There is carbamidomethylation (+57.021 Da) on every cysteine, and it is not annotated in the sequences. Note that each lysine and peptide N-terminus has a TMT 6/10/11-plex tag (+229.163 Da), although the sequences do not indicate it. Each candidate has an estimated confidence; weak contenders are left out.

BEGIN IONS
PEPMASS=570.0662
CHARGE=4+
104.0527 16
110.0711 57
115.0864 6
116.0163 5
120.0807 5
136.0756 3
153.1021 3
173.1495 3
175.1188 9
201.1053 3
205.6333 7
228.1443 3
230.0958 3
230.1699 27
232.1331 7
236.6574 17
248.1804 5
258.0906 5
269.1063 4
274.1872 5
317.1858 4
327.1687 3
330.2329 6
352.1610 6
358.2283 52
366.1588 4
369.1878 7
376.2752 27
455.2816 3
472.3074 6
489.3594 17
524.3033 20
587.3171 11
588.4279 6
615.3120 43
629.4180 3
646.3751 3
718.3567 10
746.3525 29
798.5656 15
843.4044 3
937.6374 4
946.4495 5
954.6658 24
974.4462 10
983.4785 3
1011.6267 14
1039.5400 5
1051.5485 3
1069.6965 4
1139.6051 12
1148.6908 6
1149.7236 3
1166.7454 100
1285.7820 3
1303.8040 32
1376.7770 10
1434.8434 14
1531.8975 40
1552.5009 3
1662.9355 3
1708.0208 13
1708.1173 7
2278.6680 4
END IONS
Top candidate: QPCMPMHPDRPLVIK, probability 0.99
PTMs: only the fixed ones
Molecular formula: C95[13C]8H171N25[15N]2O24S3
Calculated monoisotopic mass: 2276.2362 Da
Mass error: -0.2 ppm
Intensity explained: 74%
Bond coverage: 13 of 14
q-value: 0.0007
Protein: Signal transducer and activator of transcription 3 (STAT3, P40763)
Measured neutral mass: 2276.236 Da
Annotated peaks:
- 104.0527: imm(M)
- 110.0711: imm(H)
- 230.0958: internal-PC-CO
- 230.1699: whole tag
- 258.0906: internal-PC
- 269.1063: internal-MH
- 330.2329: a1
- 358.2283: b1
- 366.1588: internal-PMH
- 369.1878: internal-PDR
- 376.2752: y1
- 455.2816: b2
- 489.3594: y2
- 587.3171: a3
- 588.4279: y3
- 615.3120: b3
- 718.3567: a4
- 746.3525: b4
- 798.5656: y5
- 843.4044: b5
- 937.6374: y6-NH3
- 946.4495: a6
- 954.6658: y6
- 974.4462: b6
- 1069.6965: y7
- 1149.7236: y8-NH3
- 1166.7454: y8
- 1285.7820: y9-H2O
- 1303.8040: y9
- 1434.8434: y10
- 1531.8975: y11
- 1662.9355: y12

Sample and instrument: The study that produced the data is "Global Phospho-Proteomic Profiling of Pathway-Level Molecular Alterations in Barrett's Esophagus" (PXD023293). The material is from Homo sapiens. Pilot study mapping proteome and phosphoproteome changes in Barrett's esophagus lesions versus paired adjacent normal squamous tissue and biopsies from non-Barrett's patients. Two cohorts of ten biopsies each (discovery, deeply fractionated; validation, shallow) were TMT-multiplexed, with phosphopeptide enrichment. Sample conditions: material: esophageal biopsy; multiplexed: Barrett's esophagus, paired adjacent normal and non-Barrett's control biopsies. Enzyme: trypsin. Acquired on Q Exactive HF-X. Fragment m/z values are singly charged equivalents where a charge could be assigned, and as recorded otherwise.